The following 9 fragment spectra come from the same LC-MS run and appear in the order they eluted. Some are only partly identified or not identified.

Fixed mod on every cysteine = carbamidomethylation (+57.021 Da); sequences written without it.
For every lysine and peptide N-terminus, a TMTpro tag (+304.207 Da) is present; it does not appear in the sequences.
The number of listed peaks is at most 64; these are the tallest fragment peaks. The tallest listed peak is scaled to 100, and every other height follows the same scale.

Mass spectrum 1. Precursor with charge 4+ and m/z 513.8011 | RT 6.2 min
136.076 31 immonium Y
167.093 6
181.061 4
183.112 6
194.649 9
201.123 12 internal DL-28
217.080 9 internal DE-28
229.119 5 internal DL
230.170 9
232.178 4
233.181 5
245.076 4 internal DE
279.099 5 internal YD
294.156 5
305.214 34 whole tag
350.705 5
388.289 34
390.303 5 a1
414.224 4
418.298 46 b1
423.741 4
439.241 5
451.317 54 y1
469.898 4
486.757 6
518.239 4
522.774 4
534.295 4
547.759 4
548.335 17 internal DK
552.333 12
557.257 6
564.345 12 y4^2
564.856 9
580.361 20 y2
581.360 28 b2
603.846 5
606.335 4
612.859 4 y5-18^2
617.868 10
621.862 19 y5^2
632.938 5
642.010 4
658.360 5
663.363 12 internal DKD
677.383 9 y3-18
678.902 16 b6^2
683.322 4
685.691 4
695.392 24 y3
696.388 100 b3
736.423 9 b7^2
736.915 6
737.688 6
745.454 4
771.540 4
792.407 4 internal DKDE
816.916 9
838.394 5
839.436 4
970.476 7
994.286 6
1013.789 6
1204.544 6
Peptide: LYDLDKDEK picked at isotope +1 [very strong, 99%]

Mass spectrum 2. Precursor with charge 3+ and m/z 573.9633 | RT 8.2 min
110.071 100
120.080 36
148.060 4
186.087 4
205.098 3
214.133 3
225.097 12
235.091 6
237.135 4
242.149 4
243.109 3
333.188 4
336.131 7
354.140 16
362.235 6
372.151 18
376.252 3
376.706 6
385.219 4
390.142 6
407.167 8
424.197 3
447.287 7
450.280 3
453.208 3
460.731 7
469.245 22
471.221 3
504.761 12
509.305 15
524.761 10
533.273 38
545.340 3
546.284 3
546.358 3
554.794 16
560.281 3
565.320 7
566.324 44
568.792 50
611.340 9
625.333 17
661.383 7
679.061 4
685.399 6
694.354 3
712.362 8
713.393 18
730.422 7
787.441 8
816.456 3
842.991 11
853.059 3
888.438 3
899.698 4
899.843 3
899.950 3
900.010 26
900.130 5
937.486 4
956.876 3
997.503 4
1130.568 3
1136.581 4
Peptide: no peptide assigned

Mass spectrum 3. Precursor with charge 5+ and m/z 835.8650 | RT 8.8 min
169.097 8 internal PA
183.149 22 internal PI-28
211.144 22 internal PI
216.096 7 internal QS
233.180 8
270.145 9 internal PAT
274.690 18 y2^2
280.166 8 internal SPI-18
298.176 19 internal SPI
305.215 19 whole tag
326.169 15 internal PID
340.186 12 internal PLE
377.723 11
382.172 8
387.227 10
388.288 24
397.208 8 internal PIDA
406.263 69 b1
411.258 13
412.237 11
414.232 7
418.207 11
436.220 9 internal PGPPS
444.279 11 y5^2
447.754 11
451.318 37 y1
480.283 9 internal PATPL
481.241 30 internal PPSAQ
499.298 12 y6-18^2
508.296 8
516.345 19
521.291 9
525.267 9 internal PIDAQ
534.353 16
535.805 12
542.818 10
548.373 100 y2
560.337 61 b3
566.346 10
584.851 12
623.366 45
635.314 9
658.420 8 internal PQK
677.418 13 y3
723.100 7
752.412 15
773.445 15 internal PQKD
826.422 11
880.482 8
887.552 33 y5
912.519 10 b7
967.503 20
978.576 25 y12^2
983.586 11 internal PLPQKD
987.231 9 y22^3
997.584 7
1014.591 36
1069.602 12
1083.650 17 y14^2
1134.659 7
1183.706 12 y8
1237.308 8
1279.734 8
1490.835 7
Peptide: TPGPPSAQSSPIDAQPATPLPQKDPAQPLEPK picked at isotope +2 [strong, 85%]

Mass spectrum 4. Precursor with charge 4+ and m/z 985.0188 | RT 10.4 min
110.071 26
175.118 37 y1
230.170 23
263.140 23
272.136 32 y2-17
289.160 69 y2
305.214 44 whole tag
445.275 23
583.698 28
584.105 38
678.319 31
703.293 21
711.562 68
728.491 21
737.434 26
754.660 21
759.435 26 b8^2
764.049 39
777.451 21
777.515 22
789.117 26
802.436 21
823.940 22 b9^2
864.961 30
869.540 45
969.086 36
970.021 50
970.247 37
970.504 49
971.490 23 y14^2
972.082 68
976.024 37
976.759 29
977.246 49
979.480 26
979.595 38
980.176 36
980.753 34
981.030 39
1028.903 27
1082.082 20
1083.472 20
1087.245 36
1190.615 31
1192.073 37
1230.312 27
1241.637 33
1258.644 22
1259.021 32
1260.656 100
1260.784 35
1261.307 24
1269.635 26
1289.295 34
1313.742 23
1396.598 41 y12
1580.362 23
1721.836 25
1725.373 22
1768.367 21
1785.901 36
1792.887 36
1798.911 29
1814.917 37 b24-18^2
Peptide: TESTFKNTEISFKLGQEFEETTADNR picked at isotope +2 [weak, 60%]

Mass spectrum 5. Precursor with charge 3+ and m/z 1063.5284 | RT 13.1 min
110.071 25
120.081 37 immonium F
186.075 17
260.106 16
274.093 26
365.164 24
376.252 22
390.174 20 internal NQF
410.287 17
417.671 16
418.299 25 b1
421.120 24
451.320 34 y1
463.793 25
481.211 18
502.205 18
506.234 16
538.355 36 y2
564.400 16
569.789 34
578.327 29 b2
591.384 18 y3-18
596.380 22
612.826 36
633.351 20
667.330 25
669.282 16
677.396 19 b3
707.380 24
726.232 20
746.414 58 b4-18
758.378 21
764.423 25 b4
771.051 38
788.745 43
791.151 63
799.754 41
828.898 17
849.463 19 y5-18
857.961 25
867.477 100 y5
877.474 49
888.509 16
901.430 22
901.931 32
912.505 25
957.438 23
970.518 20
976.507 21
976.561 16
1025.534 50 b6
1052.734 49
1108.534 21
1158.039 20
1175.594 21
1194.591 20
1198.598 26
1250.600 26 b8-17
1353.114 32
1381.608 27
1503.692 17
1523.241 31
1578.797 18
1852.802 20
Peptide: LCVSFNNQEYNQFCVIEEASK picked at isotope +1 [strong, 90%]

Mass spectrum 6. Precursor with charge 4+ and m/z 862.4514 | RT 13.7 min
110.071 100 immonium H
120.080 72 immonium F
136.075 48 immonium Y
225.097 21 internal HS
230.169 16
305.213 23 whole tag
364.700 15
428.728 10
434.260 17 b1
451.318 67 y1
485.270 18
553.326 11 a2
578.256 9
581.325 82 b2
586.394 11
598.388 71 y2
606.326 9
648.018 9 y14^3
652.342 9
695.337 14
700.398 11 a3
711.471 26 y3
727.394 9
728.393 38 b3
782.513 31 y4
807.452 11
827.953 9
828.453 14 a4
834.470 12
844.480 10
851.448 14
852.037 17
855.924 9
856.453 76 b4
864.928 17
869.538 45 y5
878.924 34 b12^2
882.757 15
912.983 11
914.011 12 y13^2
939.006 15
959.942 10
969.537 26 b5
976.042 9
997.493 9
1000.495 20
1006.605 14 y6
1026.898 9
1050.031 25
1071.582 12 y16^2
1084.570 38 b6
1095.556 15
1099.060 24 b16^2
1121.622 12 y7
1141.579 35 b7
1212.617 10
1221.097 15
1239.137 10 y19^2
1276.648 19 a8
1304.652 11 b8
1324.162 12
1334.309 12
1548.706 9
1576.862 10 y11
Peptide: EFFQIDGYVTDHIEVVQDHSALFK picked at isotope +1 [very strong, 99%]

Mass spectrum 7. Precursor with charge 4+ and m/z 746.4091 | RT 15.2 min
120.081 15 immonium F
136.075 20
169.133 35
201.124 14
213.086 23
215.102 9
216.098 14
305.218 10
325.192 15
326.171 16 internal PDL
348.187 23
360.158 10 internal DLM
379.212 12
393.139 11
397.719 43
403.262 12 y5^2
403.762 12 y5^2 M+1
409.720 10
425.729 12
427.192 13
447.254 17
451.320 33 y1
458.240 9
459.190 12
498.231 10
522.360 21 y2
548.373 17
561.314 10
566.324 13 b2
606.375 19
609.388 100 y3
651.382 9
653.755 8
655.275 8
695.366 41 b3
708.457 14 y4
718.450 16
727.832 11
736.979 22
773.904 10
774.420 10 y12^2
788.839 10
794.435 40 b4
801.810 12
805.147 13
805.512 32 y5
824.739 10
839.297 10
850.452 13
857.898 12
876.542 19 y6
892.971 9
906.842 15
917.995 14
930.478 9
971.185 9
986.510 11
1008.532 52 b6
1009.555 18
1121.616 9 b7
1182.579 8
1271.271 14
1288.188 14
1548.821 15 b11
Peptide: NFEVVDLVDVNTPDLMAPVSAK picked at isotope +1 [very strong, 99%]

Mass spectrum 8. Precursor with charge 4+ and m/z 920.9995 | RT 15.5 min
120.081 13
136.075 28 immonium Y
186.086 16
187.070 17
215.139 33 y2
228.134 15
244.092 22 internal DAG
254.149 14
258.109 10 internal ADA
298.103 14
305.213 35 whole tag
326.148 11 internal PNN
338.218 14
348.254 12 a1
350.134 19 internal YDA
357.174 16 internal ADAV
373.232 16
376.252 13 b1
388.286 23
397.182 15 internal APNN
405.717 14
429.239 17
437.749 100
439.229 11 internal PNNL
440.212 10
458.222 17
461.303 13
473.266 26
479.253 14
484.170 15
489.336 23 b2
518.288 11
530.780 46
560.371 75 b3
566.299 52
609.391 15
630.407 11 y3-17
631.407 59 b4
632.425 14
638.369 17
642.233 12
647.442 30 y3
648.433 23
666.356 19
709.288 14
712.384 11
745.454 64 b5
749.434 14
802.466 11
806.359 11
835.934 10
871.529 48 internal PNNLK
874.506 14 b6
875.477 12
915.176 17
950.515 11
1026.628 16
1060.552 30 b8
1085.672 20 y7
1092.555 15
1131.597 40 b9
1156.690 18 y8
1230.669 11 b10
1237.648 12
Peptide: AIAANEADAVTLDAGLVYDAYLAPNNLKPV [strong, 90%]

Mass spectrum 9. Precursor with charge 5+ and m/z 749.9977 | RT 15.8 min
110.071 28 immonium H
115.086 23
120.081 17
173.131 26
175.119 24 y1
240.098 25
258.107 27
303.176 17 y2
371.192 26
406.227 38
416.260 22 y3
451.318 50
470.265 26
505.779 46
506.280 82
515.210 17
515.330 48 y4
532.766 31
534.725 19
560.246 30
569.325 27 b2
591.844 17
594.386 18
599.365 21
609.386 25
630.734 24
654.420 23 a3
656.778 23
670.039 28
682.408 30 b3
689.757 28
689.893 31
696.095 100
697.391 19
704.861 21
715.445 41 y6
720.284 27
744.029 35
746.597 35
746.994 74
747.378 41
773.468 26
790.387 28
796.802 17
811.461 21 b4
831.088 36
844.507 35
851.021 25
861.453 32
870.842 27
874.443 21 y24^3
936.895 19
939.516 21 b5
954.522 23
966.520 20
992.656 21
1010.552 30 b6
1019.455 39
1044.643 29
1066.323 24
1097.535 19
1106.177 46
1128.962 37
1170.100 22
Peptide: YTLEQALLSASQEIEMHADNPAAIQTVVLQR picked at isotope +2 [strong, 90%]

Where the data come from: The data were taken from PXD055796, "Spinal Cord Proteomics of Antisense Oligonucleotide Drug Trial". The specimen is from Homo sapiens. Sample conditions: run type: fraction series; material: spinal cord tissue; extract: high-pH reversed-phase peptide fraction; fraction: 87. Proteins were cut into peptides with trypsin. Fragmentation was carried out by HCD, with Orbitrap Astral as the instrument.